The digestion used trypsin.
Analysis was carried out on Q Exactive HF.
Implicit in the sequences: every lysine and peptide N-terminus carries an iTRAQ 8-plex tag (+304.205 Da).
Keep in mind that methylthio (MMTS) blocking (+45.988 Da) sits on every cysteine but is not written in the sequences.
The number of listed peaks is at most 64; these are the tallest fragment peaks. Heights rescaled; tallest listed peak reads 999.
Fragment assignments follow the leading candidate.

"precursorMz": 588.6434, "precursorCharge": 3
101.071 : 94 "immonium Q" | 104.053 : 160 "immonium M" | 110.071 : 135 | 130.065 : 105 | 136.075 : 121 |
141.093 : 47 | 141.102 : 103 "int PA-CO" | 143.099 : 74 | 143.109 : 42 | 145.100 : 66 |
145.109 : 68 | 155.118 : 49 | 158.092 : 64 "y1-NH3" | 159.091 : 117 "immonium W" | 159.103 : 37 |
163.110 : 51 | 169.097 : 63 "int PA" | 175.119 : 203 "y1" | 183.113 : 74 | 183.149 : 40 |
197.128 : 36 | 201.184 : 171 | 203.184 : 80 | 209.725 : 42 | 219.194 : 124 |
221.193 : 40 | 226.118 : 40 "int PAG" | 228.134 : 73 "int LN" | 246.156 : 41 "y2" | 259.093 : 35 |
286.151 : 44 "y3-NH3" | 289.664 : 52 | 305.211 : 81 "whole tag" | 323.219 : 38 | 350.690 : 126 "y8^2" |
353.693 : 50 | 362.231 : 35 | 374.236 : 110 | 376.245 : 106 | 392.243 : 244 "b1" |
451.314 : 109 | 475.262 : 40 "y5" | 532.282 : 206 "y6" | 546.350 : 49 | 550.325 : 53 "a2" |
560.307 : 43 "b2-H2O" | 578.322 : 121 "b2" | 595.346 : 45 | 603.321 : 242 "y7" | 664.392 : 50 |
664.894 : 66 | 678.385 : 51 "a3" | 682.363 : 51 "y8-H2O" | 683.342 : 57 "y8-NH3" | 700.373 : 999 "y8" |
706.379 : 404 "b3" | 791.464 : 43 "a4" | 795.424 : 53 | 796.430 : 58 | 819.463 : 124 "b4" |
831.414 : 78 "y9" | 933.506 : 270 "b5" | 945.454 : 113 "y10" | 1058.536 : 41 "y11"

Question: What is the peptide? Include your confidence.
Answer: SWQLNMPAGTAGAR
Reliability: 99%

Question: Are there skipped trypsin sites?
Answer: The peptide contains none.

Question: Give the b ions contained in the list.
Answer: b1, b2, b3, b4 and b5.